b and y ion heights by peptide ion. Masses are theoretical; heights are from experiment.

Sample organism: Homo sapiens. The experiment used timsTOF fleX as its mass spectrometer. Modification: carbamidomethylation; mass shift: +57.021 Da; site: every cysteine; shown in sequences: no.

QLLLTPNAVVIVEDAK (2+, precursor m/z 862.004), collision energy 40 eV
872.509 146 y8
943.546 400 y9
950.567 413 b9
1049.635 306 b10
1057.589 746 y10
1154.642 999 y11
1255.689 440 y12
1368.773 599 y13

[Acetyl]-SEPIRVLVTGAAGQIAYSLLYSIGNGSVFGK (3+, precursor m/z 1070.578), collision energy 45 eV
621.330 141 y12²⁺
765.389 366 y8
838.438 676 y16²⁺
878.473 155 y9
884.983 999 b17²⁺
928.499 310 b18²⁺
936.551 774 b8
965.505 859 y10
985.041 957 b19²⁺
1037.599 197 b9
1041.583 506 b20²⁺
1123.115 520 b21²⁺
1128.568 155 y11
1166.631 872 b22²⁺
1236.695 324 b12
1243.668 830 y25²⁺

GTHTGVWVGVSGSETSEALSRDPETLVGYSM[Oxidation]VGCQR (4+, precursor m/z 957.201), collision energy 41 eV
758.350 555 y13²⁺
766.333 646 y6
836.384 908 b17²⁺
838.421 444 b8
853.365 726 y7
895.442 525 b9
928.445 596 b19²⁺
942.441 494 y16²⁺
985.957 626 y17²⁺
994.510 121 b10
1016.429 434 y8
1042.499 535 y18²⁺
1050.011 494 b21²⁺
1073.450 504 y9
1078.017 353 y19²⁺
1081.542 222 b11
1107.525 525 b22²⁺
1138.564 282 b12
1142.538 313 y20²⁺
1172.519 131 y10
1271.096 454 b25²⁺
1377.172 999 b27²⁺

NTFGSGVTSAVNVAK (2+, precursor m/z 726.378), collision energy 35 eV
789.446 55 y8
888.515 350 y9
922.427 283 b10
945.536 511 y10
1021.495 266 b11
1032.568 994 y11
1089.590 999 y12
1135.538 355 b12
1236.658 394 y13
1305.643 333 b14

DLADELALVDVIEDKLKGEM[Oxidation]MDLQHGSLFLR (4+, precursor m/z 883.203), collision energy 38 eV
544.225 811 b5
820.425 698 b15²⁺
940.499 528 b9
945.982 792 y16²⁺
1034.046 999 b19²⁺
1067.543 509 y18²⁺
1188.606 189 y20²⁺
1267.678 641 b12

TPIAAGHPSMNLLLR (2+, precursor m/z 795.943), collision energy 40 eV
745.399 999 b8
943.539 849 y8
963.472 416 b10
1080.598 183 y9
1137.620 450 y10
1208.657 899 y11

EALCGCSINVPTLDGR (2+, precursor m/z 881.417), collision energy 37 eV
658.352 164 y6
871.463 388 y8
891.370 879 b8
984.547 477 y9
1005.413 999 b9
1071.579 745 y10
1104.481 671 b10
1415.666 149 b13

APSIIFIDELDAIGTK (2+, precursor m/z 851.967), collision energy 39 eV
846.457 206 y8
961.484 353 y9
986.519 191 b9
1074.568 485 y10
1099.603 176 b10
1221.636 999 y11